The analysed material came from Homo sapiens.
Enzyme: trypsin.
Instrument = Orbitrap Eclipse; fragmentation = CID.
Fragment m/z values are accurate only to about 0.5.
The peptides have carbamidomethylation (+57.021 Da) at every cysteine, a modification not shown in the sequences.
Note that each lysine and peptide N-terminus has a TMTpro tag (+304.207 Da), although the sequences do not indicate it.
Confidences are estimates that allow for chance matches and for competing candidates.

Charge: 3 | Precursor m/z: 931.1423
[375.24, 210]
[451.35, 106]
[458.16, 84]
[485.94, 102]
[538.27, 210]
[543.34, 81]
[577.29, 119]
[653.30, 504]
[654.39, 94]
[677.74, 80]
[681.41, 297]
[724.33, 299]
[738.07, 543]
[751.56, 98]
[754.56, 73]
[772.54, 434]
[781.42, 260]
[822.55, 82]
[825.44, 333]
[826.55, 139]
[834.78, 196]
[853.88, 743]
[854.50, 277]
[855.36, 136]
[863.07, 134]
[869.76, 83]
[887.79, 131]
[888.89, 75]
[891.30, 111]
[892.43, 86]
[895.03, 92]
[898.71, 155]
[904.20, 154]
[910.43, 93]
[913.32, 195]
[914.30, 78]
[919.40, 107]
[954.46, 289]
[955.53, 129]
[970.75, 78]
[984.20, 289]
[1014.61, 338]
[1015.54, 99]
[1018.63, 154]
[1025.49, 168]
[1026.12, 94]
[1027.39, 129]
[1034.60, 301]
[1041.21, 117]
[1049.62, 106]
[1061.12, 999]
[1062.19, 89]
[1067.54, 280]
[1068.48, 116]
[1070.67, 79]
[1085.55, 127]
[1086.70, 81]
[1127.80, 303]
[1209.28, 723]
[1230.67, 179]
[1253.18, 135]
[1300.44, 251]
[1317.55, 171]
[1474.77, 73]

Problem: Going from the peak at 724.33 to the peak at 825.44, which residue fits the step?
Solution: That is a gap of 101.11, so it matches threonine (T) (residue mass 101.05).

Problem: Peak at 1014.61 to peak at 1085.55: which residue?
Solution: The gap is 70.94, which matches alanine (A), residue mass 71.04.

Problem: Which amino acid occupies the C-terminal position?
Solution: R = arginine.

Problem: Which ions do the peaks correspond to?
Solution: {"375.24": "y3 +SIR", "538.27": "y4 +Y", "653.30": "y5 +D", "724.33": "y6 +A", "825.44": "y7 +T", "954.46": "y8 +E", "1067.54": "y9 +L", "1230.67": "y10 +Y", "1317.55": "y11 +S", "853.88": "y14 2+ +EM[Oxidation]L", "577.29": "b3 +SNA", "1014.61": "b7", "1085.55": "b8 +A", "1474.77": "b11 +EM[Oxidation]L", "738.07": "b11 2+", "781.42": "b12 2+ +S", "863.07": "b13 2+ +Y", "919.40": "b14 2+ +L", "984.20": "b15 2+ +E", "1034.60": "b16 2+ +T", "1127.80": "b18 2+ +AD", "1209.28": "b19 2+ +Y", "772.54": "b12-H2O 2+", "1025.49": "b16-H2O 2+", "1061.12": "b17-H2O 2+", "654.39": "y5 isotope", "826.55": "y7 isotope", "955.53": "y8 isotope", "1015.54": "b7 isotope", "1068.48": "y9 isotope", "1086.70": "b8 isotope"}

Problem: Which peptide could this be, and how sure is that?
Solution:
- SNAPQIVAEM[Oxidation]LSYLETADYSIR, 0.99